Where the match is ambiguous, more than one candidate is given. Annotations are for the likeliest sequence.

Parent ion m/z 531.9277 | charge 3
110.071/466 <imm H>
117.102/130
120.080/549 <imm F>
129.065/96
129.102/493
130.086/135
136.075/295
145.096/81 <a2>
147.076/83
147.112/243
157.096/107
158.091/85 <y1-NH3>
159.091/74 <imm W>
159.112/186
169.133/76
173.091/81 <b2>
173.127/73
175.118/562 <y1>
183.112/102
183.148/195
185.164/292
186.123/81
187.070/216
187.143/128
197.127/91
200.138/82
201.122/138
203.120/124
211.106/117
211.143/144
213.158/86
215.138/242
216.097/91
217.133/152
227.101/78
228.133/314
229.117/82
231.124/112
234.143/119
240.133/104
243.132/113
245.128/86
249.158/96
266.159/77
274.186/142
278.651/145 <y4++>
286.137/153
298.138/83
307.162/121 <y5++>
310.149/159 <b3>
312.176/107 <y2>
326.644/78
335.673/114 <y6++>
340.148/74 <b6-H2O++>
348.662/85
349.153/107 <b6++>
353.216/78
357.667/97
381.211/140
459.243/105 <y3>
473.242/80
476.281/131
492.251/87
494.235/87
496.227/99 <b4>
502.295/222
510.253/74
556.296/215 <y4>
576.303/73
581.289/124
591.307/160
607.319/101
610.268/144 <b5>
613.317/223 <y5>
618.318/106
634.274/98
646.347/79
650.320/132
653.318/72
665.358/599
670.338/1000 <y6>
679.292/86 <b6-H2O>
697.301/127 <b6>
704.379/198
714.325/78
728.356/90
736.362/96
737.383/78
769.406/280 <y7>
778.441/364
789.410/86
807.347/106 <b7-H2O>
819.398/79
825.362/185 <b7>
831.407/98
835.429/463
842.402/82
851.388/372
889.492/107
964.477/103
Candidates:
1. ATHWNSQVGGPFHR	0.99
Molecular formula: C71H100N24O19
Error: +1.0 ppm
Share of listed intensity explained: 33%
Backbone bonds with an ion: 12 of 13
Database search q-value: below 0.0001
From protein: Desmoplakin b (LOC115591463, A0A671W225)
Position in protein: 930-943
Neutral mass: 1592.761 Da
Stretches of unproven order: A1-T2
Probably co-isolated: KHPEASVNFAEFSK (3+), giving y1 147.11, y2 234.14, b2 266.16, y3 381.21, b4 492.25, y4 510.25, y5 581.29, b6 650.32, y6 728.36, y7 842.40

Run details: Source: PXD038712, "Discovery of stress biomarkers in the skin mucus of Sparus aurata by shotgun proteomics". Material from Sparus aurata was analysed. Sample details: material: skin mucus; treatment: repeated net-handling. Proteolysis was carried out with trypsin. Note that the instrument was Q Exactive.